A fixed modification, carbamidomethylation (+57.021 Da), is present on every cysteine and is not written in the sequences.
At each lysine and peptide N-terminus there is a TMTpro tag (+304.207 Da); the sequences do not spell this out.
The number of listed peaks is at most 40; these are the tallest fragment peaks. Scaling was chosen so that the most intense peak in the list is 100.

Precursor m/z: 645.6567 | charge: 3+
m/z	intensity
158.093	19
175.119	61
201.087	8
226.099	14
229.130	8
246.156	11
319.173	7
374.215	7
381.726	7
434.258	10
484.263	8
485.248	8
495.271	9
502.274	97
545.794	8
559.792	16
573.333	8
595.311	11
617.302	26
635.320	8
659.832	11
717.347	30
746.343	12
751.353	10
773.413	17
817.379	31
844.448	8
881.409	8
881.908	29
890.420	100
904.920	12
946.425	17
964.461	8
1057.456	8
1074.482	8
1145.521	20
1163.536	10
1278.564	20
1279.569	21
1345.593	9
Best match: ERAEAQEAEDQQAR (99%)
PTMs: only the fixed ones
Precursor mass error: +3.5 ppm
Matched intensity: 66%
Cleavages seen: 12 of 13
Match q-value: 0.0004
Neutral mass: 1933.948 Da
Interpreted peaks:
ion	m/z
y1-NH3+	158.093
y1+	175.119
int AE	201.087
y2-NH3+	229.130
y2+	246.156
y3+	374.215
b1+	434.258
y4-H2O+	484.263
y4-NH3+	485.248
b6++	495.271
y4+	502.274
b7++	559.792
b2-NH3+	573.333
b8++	595.311
y5+	617.302
b9++	659.832
b10++	717.347
y6+	746.343
y13++	751.353
b4-NH3+	773.413
y7+	817.379
b5-NH3+	844.448
y8+	946.425
y9-NH3+	1057.456
y9+	1074.482
y10+	1145.521
y12+	1345.593

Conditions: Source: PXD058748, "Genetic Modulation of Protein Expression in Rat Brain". Origin (species): Rattus norvegicus. Conditions of this sample: material: whole brain. Peptides were produced with trypsin as the protease. Data were collected with HCD fragmentation on Orbitrap Fusion.